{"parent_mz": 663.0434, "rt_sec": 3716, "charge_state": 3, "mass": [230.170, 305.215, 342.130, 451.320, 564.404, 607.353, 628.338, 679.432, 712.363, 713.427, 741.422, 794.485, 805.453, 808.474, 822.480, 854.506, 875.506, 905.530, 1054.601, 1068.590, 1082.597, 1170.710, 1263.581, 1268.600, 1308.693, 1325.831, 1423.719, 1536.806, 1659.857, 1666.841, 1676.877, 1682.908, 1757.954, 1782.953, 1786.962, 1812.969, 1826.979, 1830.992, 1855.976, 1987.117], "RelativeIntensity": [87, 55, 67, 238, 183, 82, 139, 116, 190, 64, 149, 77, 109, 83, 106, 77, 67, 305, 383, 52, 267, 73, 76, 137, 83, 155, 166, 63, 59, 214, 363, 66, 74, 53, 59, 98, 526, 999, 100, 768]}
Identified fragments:
  305.215 intact tag
  342.130 int(PED)
  451.320 y1
  564.404 y2
  607.353 b2-NH3
  679.432 y3
  712.363 b9²⁺
  794.485 a4
  805.453 b4-NH3
  808.474 y4
  822.480 b4
  905.530 y5
  1054.601 a6
  1068.590 y6
  1082.597 b6
  1308.693 b8
  1423.719 b9
  1536.806 b10
  1987.117 p
Rank 1: (tmtpro)-RYPTPYPEDLK(tmtpro)
Match confidence: 0.99
PTMs: a TMTpro tag on the N-terminus and a TMTpro tag on K11
Calculated monoisotopic mass: 1986.1072 Da
Precursor mass error: +0.6 ppm
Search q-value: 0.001
Neutral mass: 1986.108 Da
Stretches of unproven order: R1-T4

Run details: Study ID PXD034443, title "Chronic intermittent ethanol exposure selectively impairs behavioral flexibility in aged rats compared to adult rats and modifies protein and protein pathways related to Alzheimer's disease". Species sampled: Rattus norvegicus. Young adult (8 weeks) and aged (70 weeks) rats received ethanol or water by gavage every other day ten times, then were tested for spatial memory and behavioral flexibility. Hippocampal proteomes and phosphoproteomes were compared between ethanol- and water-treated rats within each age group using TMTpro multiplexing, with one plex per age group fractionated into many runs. The digestion used trypsin. Instrument for these spectra: Q Exactive HF.